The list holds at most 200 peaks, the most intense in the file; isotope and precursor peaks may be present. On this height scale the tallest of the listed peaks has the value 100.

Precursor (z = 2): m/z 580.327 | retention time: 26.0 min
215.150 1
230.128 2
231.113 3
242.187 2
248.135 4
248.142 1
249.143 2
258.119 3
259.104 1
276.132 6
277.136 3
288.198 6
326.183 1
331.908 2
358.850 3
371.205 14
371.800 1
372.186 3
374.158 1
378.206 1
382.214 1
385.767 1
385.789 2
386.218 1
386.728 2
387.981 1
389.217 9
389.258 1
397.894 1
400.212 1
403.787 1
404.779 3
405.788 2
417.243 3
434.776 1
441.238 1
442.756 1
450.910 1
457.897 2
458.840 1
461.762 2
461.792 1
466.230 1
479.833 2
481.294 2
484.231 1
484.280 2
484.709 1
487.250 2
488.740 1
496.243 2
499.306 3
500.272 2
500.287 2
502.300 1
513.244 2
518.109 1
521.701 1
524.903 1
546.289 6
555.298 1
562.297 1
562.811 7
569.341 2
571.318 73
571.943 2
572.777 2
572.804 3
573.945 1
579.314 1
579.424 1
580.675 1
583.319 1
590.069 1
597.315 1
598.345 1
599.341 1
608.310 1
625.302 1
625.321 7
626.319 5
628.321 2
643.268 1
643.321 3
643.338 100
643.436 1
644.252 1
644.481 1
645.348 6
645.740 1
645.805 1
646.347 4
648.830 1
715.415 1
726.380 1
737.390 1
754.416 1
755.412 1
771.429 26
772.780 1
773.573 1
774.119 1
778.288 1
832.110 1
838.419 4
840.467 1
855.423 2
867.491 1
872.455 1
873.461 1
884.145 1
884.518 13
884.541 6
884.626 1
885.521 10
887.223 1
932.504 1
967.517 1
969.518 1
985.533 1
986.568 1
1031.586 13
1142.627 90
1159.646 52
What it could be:
- QFLKPEELR [secure]
Modifications: none; Formula: C53H86N14O15; Monoisotopic mass: 1158.6397 Da; Share of listed intensity explained: 62%; Protein match: Ubiquinone biosynthesis O-methyltransferase (ubiG, B8H209); Residues: 202-210; Neutral mass: 1158.639 Da; Residues whose order the peaks leave open: none
Assignments:
- 242.187: int. LK
- 248.142: a2
- 258.119: b2-18
- 259.104: b2-17
- 276.132: b2
- 288.198: y2
- 371.205: b3-18
- 372.186: b3-17
- 386.218: y6^2
- 389.217: b3
- 400.212: y3-17
- 417.243: y3
- 442.756: y7^2
- 499.306: b4-18
- 500.287: b4-17
- 546.289: y4
- 571.318: prec-18^2
- 625.321: y5-18
- 626.319: y5-18 13C
- 643.338: y5
- 726.380: b6-17
- 754.416: y6-17
- 771.429: y6
- 855.423: b7-17
- 867.491: y7-17
- 872.455: b7
- 884.518: y7
- 885.521: y7 13C
- 967.517: b8-18
- 985.533: b8
- 1031.586: y8
- 1159.646: prec

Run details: The sample was sourced from Caulobacter vibrioides NA1000. Peptides were generated by digestion with trypsin. Run on timsTOF Pro.